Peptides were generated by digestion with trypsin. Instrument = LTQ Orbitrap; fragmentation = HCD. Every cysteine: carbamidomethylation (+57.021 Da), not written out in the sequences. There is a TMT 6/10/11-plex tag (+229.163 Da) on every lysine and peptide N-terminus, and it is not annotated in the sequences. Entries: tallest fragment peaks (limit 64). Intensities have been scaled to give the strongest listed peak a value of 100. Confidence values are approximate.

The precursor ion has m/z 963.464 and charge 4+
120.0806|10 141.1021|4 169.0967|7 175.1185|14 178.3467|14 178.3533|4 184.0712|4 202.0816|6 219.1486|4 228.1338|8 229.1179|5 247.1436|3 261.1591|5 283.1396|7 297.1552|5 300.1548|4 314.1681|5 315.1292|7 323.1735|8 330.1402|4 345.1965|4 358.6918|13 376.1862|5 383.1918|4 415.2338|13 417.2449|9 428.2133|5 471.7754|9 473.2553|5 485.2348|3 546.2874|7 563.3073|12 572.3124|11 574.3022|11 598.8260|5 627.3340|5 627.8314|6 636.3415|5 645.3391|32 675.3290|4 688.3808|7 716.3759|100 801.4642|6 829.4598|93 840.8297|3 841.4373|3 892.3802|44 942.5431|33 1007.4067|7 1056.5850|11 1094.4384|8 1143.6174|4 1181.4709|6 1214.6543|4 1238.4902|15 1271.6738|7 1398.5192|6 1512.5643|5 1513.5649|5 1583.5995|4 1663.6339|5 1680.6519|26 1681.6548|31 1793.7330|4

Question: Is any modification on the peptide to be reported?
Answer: None to report.

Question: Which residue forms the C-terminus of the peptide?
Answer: R, arginine.

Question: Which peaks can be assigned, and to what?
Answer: 175.1185 y1 +R | 417.2449 y3 +LE | 546.2874 y4 +E | 675.3290 y5 +E | 892.3802 y7 +GC | 1007.4067 y8 +D | 1094.4384 y9 +S | 1181.4709 y10 +S | 1238.4902 y11 +G | 1398.5192 y12 +C | 1512.5643 y13 +N | 1583.5995 y14 +A | 1680.6519 y15 +P | 840.8297 y15++ | 1793.7330 y16 +L | 345.1965 b1 +D | 473.2553 b2 +Q | 574.3022 b3 +T | 645.3391 b4 +A | 716.3759 b5 +A | 829.4598 b6 +L | 942.5431 b7 +L | 1056.5850 b8 +N | 1143.6174 b9 +S | 1214.6543 b10 +A | 1271.6738 b11 +G | 1663.6339 y15-NH3 | 627.3340 b4-H2O | 688.3808 a5 | 801.4642 a6 | 141.1021 internal PA-CO | 169.0967 internal PA | 184.0712 internal NS-H2O | 202.0816 internal NS | 219.1486 internal FV-CO | 228.1338 internal LN | 229.1179 internal DL | 247.1436 internal FV | 261.1591 internal LF | 283.1396 internal PAN | 300.1548 internal ADL | 315.1292 internal GAAD | 330.1402 internal NSAG | 376.1862 internal DLF | 120.0806 immonium F | 1513.5649 y13 isotope | 1681.6548 y15 isotope

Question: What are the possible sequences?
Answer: DQTAALLNSAGLGAADLFVLPANCGSSDGCEELER
Confidence: 0.99
Also possible: nothing close

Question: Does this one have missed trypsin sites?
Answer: None were missed.

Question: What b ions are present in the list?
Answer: b1, b2, b3, b4, b5, b6, b7, b8, b9, b10 and b11.

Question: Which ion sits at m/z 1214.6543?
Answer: The peak at m/z 1214.6543 is b10: the first 10 residues (DQTAALLNSA), charge 1+.